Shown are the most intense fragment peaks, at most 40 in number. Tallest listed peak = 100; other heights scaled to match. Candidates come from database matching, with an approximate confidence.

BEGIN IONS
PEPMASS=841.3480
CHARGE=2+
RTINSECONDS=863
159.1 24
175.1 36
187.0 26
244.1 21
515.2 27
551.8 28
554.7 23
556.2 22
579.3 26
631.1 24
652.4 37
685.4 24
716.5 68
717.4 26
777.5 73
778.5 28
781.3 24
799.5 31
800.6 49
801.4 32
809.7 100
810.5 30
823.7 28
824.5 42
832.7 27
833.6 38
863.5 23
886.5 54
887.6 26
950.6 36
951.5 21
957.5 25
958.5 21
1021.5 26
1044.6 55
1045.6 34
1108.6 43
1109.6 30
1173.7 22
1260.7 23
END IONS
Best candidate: DAGNSESASFHQM(ox)ER, 99%
Modified residues: oxidation on M13; Formula: C66H100N22O28S; Calculated monoisotopic mass: 1680.6798 Da; Cleavages seen: 9 of 14; Observed mass: 1680.681 Da
Peak assignments: a2 159.1 | y1 175.1 | b2 187.0 | b3 244.1 | b6-H2O 556.2 | y4 579.3 | y5 716.5 | y5 13C 717.4 | p-H2O++ 832.7 | y6 863.5 | y7 950.6 | y7 13C 951.5 | y8 1021.5 | y9 1108.6 | y9 13C 1109.6

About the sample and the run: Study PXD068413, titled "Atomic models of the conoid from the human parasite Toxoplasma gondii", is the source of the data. The sample was obtained from Toxoplasma gondii. Peptides were generated by digestion with trypsin. The instrument in this experiment was Orbitrap Eclipse. Fragment m/z values are accurate only to about 0.5.